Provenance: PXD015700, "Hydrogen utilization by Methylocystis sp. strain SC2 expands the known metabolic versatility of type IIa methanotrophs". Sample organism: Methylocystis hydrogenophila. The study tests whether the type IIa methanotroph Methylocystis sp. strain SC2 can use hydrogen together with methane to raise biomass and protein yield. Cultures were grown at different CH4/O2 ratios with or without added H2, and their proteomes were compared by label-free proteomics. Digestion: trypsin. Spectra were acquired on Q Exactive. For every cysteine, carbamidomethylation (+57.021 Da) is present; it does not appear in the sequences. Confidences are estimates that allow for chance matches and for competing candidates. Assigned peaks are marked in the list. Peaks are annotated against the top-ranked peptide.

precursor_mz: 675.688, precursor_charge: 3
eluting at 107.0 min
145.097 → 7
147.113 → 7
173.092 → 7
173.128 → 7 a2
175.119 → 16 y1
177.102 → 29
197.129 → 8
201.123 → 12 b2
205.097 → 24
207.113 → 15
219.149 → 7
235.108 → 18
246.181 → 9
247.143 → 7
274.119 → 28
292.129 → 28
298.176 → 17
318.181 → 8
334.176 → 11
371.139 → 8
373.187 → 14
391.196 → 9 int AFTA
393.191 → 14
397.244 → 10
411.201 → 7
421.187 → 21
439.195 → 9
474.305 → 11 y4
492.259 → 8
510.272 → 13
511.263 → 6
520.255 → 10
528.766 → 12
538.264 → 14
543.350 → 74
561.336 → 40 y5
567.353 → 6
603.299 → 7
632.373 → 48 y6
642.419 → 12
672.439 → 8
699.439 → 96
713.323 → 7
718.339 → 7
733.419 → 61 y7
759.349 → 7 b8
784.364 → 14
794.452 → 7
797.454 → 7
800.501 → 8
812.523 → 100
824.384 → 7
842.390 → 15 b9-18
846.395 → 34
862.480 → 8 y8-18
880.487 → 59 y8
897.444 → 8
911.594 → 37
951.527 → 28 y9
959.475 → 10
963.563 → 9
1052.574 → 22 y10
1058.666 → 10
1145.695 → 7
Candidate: LSTEDAAATLTAFTASSVLR (prob. 99%)
Mods: none
Calculated monoisotopic mass: 2024.0426 Da
Explained intensity: 29%
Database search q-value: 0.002
Protein match: Anhydro-N-acetylmuramic acid kinase (anmK, A0ABX6EDS7)
Observed mass: 2024.042 Da